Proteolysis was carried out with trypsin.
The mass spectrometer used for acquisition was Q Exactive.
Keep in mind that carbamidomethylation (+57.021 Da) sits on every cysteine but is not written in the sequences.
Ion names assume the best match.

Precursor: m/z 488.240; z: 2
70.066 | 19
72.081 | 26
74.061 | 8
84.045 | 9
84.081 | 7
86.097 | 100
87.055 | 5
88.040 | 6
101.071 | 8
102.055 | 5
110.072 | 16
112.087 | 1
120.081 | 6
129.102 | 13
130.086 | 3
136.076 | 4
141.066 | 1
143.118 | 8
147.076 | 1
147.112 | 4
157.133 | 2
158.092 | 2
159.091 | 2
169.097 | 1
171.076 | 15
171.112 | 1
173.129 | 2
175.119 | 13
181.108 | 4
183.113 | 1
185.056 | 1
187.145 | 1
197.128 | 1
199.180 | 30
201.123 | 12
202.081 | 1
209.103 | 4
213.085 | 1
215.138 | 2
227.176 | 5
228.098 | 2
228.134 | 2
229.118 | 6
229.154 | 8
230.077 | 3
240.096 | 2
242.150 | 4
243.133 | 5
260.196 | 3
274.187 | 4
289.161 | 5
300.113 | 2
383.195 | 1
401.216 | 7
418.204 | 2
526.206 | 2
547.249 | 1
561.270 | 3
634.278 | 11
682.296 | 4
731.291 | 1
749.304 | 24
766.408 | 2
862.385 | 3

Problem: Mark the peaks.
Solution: 86.10 (imm L/I), 199.18 (a2+), 749.30 (y6+), 175.12 (y1+), 201.12 (internal LD-CO), 634.28 (y5+), 84.05 (imm E-H2O), 229.12 (internal LD), 88.04 (imm D), 289.16 (y2+), 87.06 (imm N), 102.06 (imm E), 227.18 (b2+), 862.39 (y7+), 158.09 (y1-NH3+), 418.20 (y3+), 112.09 (imm R-NH3), 547.25 (y4+), 731.29 (y6-H2O+)

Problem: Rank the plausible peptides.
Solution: LLDSEENR
Est. probability: 0.99
Close rivals: none in contention

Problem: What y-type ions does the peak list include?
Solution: y1, y2, y3, y4, y5, y6 and y7.

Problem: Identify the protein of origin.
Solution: Uncharacterized protein LOC566445 (si:dkey-183i3.5, A0AB13A9X0), residues 468 to 475.